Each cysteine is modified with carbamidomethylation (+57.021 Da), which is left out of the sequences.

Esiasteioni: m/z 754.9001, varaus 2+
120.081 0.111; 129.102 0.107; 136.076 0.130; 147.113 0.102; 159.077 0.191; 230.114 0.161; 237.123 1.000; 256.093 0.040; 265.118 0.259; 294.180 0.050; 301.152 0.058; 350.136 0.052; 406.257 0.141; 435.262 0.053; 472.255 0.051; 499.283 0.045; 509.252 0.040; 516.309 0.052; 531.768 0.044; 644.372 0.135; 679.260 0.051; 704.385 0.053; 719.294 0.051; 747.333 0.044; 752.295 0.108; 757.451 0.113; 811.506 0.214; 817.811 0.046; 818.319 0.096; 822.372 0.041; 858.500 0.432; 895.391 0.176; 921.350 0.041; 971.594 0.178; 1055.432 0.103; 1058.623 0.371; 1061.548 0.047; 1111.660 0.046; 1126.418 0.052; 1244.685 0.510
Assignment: TYN[Deamidated]ASITLQQQLK
Estimated confidence: confident, 99%
Elemental formula: C66H109N17O23 | Calculated monoisotopic mass: 1507.7882 Da | Precursor mass error: -1.7 ppm | Matched intensity: 68% | Cleavages seen: 9 of 12 | Taxon: Homo sapiens | Precursor neutral mass: 1507.786 Da | Order not shown by the fragments: N3-A4, Q10-L12
Labelled peaks: 237.12: a2; 1244.69: y11; 858.50: y7; 1058.62: y9; 265.12: b2; 159.08: internal AS; 971.59: y8; 644.37: y5; 136.08: immonium Y; 757.45: y6; 129.10: y1-H2O; 147.11: y1; 704.39: y12 2+; 516.31: y4; 350.14: internal YN[Deamidated]A; 1111.66: y10-H2O; 499.28: y4-NH3

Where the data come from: The sample originates from Homo sapiens. Recorded for this sample: strain: U2OS; treatment: hydroxyurea; time: 2 h; extract: His10-SUMO-2 conjugate purification (denaturing). Peptides were generated by digestion with trypsin. MS2 fragmentation method: HCD.